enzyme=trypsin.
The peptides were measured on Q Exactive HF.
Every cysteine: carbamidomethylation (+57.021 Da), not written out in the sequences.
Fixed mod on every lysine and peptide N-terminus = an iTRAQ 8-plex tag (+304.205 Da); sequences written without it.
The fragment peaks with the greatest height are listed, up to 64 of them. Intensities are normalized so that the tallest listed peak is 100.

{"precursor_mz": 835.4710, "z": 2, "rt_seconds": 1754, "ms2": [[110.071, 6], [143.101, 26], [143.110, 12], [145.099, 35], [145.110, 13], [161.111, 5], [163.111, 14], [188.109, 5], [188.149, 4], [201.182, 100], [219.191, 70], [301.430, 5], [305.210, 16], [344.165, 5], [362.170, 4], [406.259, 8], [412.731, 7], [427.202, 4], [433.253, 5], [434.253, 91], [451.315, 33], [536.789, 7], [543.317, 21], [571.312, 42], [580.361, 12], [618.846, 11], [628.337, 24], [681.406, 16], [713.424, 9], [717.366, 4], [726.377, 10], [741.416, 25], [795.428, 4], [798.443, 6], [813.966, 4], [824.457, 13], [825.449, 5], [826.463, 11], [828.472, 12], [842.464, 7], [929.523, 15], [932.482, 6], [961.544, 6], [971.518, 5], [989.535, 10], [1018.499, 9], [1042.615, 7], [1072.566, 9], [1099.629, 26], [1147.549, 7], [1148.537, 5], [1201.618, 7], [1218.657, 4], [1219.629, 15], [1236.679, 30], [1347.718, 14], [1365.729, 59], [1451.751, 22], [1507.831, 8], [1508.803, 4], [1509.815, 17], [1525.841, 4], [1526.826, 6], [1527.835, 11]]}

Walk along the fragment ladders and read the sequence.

Charge 2+ and m/z 835.4710 put the neutral mass of the precursor at 1668.927 Da.

y-ion ladder, read starting at the C-terminus, from H2O plus a proton (19.018):
y1 451.315: +432.297 = K(+304.21)
y2 580.361: +129.046 = E
y3 681.406: +101.045 = T
y4 828.472: +147.066 = F
y5 929.523: +101.051 = T
y6 1042.615: +113.092 = L/I
y7 1099.629: +57.014 = G
y8 1236.679: +137.050 = H
Taking the last y ion from MH+ leaves 433.26 = E with the terminal +304.21

b ladder, read from the N-terminal end, beginning with a proton (1.007):
b1 434.253: +433.246 = E with the terminal +304.21
b2 571.312: +137.059 = H
b3 628.337: +57.025 = G
b4 741.416: +113.079 = L/I
b5 842.464: +101.048 = T
b6 989.535: +147.071 = F
b8 1219.629: +230.094 = perhaps E + T, or M + V (order unknown)
Subtract the last b ion from the whole peptide (MH+, less water): 432.30 = K(+304.21)

Answer: the peptide is EHGLTFTEK, with calculated mass 1668.930 Da. These steps cannot tell L from I.

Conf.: confident
Assignments:
434.253 b1
571.312 b2
451.315 y1
1236.679 y8
1099.629 y7
741.416 b4
628.337 b3
543.317 a2
681.406 y3
305.210 intact tag
1219.629 b8
929.523 y5
824.457 b5-H2O
828.472 y4
580.361 y2
618.846 y8(2+)
826.463 p-H2O(2+)
989.535 b6
1072.566 b7-H2O
713.424 a4
406.259 a1
1201.618 b8-H2O
412.731 b5-H2O(2+)
842.464 b5
1042.615 y6
536.789 b7-H2O(2+)
110.071 imm H
961.544 a6
971.518 b6-H2O
1218.657 y8-H2O